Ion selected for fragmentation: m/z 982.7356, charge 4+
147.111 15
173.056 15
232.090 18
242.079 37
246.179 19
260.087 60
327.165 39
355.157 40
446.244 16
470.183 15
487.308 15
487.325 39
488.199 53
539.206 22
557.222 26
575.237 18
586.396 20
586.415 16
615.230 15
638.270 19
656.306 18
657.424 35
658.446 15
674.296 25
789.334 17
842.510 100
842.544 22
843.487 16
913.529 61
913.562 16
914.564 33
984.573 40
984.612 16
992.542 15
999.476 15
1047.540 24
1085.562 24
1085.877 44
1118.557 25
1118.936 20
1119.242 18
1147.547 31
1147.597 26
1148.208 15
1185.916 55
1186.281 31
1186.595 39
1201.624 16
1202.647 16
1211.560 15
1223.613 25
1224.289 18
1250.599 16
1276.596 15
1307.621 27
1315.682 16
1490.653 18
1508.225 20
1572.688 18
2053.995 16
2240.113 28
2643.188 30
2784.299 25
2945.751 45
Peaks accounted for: {"147.11": "y1", "246.18": "y2", "487.33": "y4", "586.40": "y5", "657.42": "y6", "842.51": "y8", "913.56": "y9", "984.57": "y10", "1201.62": "y12", "1315.68": "y13", "992.54": "y19^2+", "1085.56": "y31^3+", "1118.56": "y32^3+", "1147.60": "y33^3+", "1185.92": "y34^3+", "1223.61": "y35^3+", "173.06": "b2", "260.09": "b3", "488.20": "b5", "575.24": "b6", "674.30": "b7", "789.33": "b8", "1250.60": "b24^2+", "2784.30": "b27", "242.08": "b3-18", "355.16": "b4-18", "470.18": "b5-18", "557.22": "b6-18", "232.09": "a3"}
Match: DGSLDSVDSAALDSRPDQDRIQSAINGC(cam)AAGQAVQLVK
Reliability: very high
Other candidates: none in contention
Modifications: carbamidomethylation on C28
Chemical formula: C160H267N51O62S
Monoisotopic mass: 3926.9028 Da
Mass error: +2.7 ppm
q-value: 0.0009
Stretches of unproven order: D1-G2, S9-D19, R20-A24, G31-Q32, Q35-L36

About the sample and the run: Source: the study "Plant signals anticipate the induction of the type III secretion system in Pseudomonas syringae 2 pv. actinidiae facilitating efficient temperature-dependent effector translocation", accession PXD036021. Organism: Pseudomonas syringae. For digestion, trypsin was used. Which instrument? TripleTOF 5600.